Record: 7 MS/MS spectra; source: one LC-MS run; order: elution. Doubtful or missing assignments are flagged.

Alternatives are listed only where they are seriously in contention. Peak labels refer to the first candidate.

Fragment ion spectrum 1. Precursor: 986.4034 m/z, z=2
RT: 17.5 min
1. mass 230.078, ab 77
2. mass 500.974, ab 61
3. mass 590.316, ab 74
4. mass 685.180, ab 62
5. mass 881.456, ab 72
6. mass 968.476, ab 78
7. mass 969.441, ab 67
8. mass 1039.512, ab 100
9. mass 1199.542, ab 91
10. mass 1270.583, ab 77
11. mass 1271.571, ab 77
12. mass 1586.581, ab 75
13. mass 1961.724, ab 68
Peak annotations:
590.316 → y6
968.476 → y9
1039.512 → y10
1199.542 → y11
1270.583 → y12
230.078 → b2
Possible sequences:
* NDEDNNAC(cam)ASYQTGN(deam)GIK (80%)
Measured neutral mass: 1970.792 Da

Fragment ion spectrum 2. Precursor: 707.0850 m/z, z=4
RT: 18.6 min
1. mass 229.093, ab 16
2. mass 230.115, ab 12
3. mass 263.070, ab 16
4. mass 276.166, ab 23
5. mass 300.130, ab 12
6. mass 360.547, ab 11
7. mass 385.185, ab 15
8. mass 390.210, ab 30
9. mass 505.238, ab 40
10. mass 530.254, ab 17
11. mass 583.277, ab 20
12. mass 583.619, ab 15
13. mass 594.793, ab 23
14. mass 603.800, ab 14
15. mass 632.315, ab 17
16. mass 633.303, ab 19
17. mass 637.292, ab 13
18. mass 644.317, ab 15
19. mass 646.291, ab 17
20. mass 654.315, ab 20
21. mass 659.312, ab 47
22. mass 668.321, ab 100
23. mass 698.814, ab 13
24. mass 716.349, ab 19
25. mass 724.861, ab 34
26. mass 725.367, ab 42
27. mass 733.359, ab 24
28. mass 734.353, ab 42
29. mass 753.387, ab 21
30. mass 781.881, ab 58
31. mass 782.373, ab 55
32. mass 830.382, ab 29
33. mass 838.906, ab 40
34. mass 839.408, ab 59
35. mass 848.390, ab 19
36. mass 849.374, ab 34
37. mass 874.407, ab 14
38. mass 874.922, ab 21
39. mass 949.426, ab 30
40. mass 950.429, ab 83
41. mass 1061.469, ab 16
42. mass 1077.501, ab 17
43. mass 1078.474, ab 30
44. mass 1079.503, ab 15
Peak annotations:
276.166 → y2
390.210 → y3
505.238 → y4
633.303 → y5
734.353 → y6
849.374 → y7
950.429 → y8
1078.474 → y9
753.387 → b7
603.800 → b11²⁺
668.321 → b12²⁺
724.861 → b13²⁺
781.881 → b14²⁺
838.906 → b15²⁺
874.407 → b16²⁺
583.277 → b16³⁺
1061.469 → y9-NH3
594.793 → b11-H2O²⁺
659.312 → b12-H2O²⁺
716.349 → b13-NH3²⁺
830.382 → b15-NH3²⁺
229.093 → NN internal
230.115 → QT internal
300.130 → NNA internal
725.367 → b13²⁺ M+1
839.408 → b15²⁺ M+1
Possible sequences:
* STSHINLHNTTEINNAQTDTQN(deam)NTR (80%)
* STSHINLHNTTEINNAQTDTQNN(deam)TR (15%)
The fragments leave the site open.
Measured neutral mass: 2824.311 Da

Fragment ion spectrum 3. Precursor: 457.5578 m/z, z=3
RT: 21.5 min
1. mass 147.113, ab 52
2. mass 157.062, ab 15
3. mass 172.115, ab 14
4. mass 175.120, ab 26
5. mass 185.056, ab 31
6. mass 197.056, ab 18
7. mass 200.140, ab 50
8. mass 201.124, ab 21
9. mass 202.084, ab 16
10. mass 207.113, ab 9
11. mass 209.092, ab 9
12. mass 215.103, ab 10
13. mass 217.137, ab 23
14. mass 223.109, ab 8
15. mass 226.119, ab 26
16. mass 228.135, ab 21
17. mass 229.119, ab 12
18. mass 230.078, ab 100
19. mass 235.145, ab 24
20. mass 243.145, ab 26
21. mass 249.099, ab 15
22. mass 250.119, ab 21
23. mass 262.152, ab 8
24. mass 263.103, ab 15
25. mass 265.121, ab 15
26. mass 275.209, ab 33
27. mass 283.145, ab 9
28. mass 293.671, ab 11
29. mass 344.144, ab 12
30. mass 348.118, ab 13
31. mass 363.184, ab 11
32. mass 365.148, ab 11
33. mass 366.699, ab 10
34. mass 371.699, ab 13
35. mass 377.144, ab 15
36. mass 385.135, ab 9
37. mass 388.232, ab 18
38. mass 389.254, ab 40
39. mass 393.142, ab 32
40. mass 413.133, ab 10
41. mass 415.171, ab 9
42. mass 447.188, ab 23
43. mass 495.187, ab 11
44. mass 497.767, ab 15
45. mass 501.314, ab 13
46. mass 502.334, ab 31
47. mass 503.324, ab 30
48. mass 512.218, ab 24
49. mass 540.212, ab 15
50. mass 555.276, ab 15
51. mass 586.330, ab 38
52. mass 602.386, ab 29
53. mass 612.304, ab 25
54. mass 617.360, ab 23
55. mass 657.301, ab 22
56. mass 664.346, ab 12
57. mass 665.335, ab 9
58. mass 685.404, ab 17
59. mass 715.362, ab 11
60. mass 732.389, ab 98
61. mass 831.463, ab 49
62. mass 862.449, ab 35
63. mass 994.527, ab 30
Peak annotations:
147.113 → y1
275.209 → y2
389.254 → y3
502.334 → y4
617.360 → y5
732.389 → y6
366.699 → y6²⁺
831.463 → y7
994.527 → y8
497.767 → y8²⁺
612.304 → y10²⁺
263.103 → b2
377.144 → b3
540.212 → b4
715.362 → y6-NH3
512.218 → a4
344.144 → DDI internal
393.142 → N(deam)NY internal
Possible sequences:
* FN(deam)NYVDDINKK (70%)
* FNN(deam)YVDDINKK (25%)
The fragments leave the site open.
Measured neutral mass: 1369.652 Da

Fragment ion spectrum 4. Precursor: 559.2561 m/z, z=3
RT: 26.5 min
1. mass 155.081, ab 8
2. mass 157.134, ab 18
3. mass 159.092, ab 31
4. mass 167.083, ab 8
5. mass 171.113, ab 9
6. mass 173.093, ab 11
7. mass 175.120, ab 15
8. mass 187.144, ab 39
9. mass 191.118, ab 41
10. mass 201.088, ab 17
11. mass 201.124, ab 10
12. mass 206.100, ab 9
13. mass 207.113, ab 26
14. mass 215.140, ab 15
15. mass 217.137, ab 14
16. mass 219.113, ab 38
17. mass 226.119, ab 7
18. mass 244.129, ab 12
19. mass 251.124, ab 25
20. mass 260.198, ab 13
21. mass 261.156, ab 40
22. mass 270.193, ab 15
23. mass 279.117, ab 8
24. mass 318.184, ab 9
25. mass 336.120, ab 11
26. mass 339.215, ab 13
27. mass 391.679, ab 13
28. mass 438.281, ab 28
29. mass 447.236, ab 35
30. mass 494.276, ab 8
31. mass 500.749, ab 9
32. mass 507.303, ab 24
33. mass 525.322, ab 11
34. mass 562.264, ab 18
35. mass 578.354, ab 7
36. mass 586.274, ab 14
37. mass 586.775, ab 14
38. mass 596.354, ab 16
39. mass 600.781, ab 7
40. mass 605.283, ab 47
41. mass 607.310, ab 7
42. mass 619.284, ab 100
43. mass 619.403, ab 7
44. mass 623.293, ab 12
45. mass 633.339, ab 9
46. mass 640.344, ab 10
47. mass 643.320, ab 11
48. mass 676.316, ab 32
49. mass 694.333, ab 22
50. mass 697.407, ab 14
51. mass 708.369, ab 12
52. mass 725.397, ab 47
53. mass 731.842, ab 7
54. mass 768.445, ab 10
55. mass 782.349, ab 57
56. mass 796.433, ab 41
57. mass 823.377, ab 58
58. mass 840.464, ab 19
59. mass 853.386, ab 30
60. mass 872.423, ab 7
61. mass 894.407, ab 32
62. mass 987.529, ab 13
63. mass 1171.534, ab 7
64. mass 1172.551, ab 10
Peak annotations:
261.156 → y2
447.236 → y3
562.264 → y4
619.284 → y5
782.349 → y6
391.679 → y6²⁺
853.386 → y7
270.193 → b2
623.293 → b5
694.333 → b6
823.377 → b7
894.407 → b8
244.129 → y2-NH3
339.215 → b3-H3PO4
438.281 → b4-H3PO4
605.283 → b5-H2O
596.354 → b6-H3PO4
676.316 → b6-H2O
725.397 → b7-H3PO4
796.433 → b8-H3PO4
173.093 → AE-CO internal
201.088 → AE internal
336.120 → YGD internal
159.092 → imm(W)
Possible sequences:
* RLS(ph)VSAEAYGDWNK (98%)
Theoretical neutral mass: 1674.7403 Da | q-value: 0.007 | Measured neutral mass: 1674.746 Da | Order not shown by the fragments: R1-L2, S3-S5, N13-K14

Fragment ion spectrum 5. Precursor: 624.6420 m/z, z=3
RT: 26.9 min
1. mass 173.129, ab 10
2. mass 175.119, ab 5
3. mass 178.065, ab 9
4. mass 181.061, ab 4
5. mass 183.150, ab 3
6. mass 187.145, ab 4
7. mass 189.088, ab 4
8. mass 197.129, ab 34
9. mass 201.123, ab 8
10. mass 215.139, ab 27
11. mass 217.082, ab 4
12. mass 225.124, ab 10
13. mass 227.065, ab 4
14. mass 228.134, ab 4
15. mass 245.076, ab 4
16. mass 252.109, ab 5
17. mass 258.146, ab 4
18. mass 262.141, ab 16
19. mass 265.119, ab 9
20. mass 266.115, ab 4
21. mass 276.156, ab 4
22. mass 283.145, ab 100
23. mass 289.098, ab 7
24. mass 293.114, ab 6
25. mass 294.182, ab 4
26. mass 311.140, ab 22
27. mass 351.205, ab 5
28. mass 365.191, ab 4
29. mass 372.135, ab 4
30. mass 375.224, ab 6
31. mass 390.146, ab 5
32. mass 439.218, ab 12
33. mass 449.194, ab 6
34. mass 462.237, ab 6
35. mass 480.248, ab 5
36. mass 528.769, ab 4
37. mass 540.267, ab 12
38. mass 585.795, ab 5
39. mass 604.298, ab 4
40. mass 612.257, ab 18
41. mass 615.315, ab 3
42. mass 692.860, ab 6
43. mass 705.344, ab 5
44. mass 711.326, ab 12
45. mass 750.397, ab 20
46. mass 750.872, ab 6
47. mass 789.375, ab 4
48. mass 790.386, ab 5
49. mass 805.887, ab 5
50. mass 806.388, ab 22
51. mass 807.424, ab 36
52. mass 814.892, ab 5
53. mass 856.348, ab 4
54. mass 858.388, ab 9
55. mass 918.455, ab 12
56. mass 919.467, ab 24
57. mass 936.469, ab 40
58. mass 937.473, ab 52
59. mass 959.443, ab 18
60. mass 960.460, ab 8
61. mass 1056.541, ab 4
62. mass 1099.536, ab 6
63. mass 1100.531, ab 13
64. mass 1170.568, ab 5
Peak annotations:
262.141 → y2
375.224 → y3
604.298 → y5
705.344 → y6
806.388 → y7
919.467 → y8
1056.541 → y9
528.769 → y9²⁺
1170.568 → y10
585.795 → y10²⁺
692.860 → y12²⁺
814.892 → y14²⁺
789.375 → y7-NH3
805.887 → y14-H2O²⁺
225.124 → b2-H2O
215.139 → a2
365.191 → INH internal
790.386 → y7-NH3 M+1
Possible sequences:
* ELEDTINHITTNDIDK via the M+1 peak (99%)
Theoretical neutral mass: 1869.8956 Da | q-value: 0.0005 | Measured neutral mass: 1870.904 Da (M+1 peak) | Order not shown by the fragments: E1-L2, E3-D4, T5-I6, N12-D13, D15-K16

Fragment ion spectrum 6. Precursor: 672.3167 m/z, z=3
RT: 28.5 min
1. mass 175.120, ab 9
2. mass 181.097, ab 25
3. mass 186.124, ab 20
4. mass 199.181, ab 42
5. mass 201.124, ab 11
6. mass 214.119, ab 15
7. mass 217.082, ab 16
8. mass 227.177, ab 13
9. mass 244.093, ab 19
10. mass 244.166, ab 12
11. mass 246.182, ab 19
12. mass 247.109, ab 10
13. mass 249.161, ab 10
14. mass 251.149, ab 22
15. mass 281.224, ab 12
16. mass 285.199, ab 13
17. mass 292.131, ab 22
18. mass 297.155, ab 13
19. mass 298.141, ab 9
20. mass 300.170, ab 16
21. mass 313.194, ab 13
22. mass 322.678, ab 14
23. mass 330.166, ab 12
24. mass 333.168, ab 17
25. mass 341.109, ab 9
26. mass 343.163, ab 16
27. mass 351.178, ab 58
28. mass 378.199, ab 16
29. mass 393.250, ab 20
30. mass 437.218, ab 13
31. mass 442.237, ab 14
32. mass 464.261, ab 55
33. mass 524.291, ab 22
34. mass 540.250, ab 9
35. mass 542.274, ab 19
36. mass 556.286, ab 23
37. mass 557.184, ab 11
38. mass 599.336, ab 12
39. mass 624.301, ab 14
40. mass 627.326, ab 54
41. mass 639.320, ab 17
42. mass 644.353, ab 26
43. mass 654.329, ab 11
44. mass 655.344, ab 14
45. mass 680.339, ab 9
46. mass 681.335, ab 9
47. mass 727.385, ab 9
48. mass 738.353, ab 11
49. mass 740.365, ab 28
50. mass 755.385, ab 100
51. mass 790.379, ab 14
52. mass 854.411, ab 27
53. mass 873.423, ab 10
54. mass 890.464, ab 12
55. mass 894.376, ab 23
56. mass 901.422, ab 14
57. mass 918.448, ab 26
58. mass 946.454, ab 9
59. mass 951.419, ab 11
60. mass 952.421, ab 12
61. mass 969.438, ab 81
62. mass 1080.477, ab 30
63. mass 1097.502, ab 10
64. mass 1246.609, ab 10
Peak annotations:
246.182 → y2
393.250 → y3
524.291 → y4
639.320 → y5
740.365 → y6
854.411 → y7
969.438 → y8
1097.502 → y9
901.422 → y14²⁺
214.119 → b2
351.178 → b3
464.261 → b4
627.326 → b5
755.385 → b6
378.199 → b6²⁺
918.448 → b7
951.419 → y8-H2O
1080.477 → y9-NH3
540.250 → y9-H2O²⁺
333.168 → b3-H2O
738.353 → b6-NH3
186.124 → a2
727.385 → a6
217.082 → TD internal
244.093 → QN(deam) internal
251.149 → HL internal
292.131 → YQ internal
542.274 → HLYQ internal
952.421 → y8-H2O M+1
Possible sequences:
* NVHLYQYQN(deam)NTDMFVK (90%)
* NVHLYQYQNN(deam)TDMFVK (5%)
The fragments leave the site open.
Theoretical neutral mass: 2013.9255 Da | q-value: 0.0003 | Measured neutral mass: 2013.928 Da | Order not shown by the fragments: N1-V2, V15-K16

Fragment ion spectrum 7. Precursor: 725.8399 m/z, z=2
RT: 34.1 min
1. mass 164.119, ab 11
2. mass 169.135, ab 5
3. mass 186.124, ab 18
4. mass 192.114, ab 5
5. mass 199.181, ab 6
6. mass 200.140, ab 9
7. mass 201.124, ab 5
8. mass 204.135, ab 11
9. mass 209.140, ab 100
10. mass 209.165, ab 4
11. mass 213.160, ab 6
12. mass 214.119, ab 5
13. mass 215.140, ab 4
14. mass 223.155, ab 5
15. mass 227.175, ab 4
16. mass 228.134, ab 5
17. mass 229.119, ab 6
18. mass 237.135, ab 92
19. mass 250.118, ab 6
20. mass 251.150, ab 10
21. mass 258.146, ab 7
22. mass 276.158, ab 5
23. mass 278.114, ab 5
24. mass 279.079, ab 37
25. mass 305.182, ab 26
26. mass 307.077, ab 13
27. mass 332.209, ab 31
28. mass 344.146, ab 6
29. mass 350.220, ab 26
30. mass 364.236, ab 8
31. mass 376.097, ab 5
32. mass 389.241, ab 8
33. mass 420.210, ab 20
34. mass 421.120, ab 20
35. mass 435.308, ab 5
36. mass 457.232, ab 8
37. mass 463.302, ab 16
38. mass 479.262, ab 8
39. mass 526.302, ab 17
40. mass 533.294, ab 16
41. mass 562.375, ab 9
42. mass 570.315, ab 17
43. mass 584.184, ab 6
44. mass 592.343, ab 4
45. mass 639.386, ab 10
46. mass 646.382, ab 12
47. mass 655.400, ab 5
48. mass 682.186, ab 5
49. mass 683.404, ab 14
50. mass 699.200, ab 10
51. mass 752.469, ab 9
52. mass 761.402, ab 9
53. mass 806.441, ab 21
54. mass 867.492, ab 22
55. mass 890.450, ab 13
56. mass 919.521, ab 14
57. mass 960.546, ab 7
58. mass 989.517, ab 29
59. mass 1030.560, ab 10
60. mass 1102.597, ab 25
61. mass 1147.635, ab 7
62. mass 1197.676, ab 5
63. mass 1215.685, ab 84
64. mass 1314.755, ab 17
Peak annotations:
276.158 → y2
389.241 → y3
526.302 → y4
639.386 → y5
752.469 → y6
867.492 → y7
1030.560 → y8
307.077 → b2
421.120 → b3
584.184 → b4
258.146 → y2-H2O
682.186 → b5-NH3
279.079 → a2
Possible sequences:
* C(pyrocam)YNYDLLHIEK (75%)
Measured neutral mass: 1449.665 Da

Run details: Sample conditions: organism: Plasmodium falciparum; strain: NF54; extract: streptavidin pull-down of biotinylated proteins; method: nanoLC-MS/MS Orbitrap Exploris 480 DDA positive mode. Enzymatic digestion was performed using trypsin. Fragmentation | HCD.